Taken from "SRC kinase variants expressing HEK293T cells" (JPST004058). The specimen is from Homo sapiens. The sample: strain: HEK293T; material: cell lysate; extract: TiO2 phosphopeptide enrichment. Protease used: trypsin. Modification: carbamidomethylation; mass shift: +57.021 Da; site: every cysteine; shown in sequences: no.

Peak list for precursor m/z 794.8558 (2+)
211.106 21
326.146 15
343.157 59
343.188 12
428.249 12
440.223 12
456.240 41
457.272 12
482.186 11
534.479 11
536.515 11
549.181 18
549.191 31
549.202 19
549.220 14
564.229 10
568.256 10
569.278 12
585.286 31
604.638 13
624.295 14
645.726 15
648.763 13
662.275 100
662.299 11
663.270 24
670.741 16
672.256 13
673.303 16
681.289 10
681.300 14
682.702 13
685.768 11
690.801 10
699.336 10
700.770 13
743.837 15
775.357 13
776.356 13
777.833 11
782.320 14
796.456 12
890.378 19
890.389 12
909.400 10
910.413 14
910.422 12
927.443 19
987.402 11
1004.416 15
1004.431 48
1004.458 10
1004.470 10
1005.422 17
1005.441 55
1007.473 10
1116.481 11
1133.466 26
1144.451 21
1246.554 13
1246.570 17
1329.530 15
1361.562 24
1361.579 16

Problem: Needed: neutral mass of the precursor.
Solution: (m/z − 1.00728) × 2 = 1587.697 Da.

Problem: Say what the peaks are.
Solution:
549.191: y3
662.275: y4
775.357: y5
890.389: y6
1004.431: y7
1133.466: y8
1246.554: y9
1361.579: y10
681.289: y10(2+)
343.157: b3
456.240: b4
585.286: b5
699.336: b6
927.443: b8
987.402: y7-NH3
211.106: b2-NH3
568.256: b5-NH3
910.413: b8-NH3
428.249: a4
776.356: y5 isotope

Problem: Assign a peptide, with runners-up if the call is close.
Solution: NLDLENDILY[+79.9663]MR (99%)

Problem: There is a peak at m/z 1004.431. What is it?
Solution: The identity of the m/z 1004.431 peak is y7: the last 7 residues (NDILYMR), charge 1+.

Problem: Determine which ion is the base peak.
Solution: m/z 662.275: y4, the last 4 residues (LYMR), charge 1+.

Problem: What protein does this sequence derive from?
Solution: Centrosomal protein of 290 kDa (CEP290, O15078), residues 1993 to 2004.